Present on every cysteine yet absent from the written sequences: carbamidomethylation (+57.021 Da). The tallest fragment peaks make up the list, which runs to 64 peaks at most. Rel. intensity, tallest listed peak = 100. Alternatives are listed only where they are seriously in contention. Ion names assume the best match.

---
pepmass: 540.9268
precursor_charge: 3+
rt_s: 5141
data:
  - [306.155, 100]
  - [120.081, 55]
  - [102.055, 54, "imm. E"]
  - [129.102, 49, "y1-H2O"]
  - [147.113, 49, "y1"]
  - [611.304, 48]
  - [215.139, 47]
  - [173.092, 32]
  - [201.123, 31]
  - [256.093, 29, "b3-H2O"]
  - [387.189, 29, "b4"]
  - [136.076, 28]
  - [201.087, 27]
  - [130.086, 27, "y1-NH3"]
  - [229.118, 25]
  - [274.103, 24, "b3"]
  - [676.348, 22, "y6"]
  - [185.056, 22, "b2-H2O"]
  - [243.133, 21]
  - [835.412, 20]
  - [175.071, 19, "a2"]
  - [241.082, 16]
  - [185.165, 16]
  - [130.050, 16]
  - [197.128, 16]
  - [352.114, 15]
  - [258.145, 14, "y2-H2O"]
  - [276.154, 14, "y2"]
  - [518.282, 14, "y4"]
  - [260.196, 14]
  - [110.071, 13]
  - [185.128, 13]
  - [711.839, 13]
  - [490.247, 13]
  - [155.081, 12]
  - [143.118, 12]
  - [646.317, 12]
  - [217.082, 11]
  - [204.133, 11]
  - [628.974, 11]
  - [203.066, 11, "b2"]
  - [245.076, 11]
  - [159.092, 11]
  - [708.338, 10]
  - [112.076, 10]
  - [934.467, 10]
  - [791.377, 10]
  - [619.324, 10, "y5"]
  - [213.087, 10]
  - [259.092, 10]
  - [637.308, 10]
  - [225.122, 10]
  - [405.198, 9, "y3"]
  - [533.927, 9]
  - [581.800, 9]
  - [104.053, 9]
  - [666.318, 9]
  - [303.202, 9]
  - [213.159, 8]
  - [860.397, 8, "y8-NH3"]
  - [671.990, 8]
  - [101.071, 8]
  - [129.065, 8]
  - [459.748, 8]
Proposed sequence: DSALVEESNGTLEEK 99%
Molecular formula: C66H109N17O30
Mass error: +3.7 ppm
Matched intensity: 33%
Backbone bonds with an ion: 9 of 14
Precursor neutral mass: 1619.759 Da

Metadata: Organism: Homo sapiens. Experimental condition: material: colorectal tissue, microdissected cells (FFPE); clinical group: adenoma. Peptides were produced with trypsin as the protease. Dissociation method: HCD.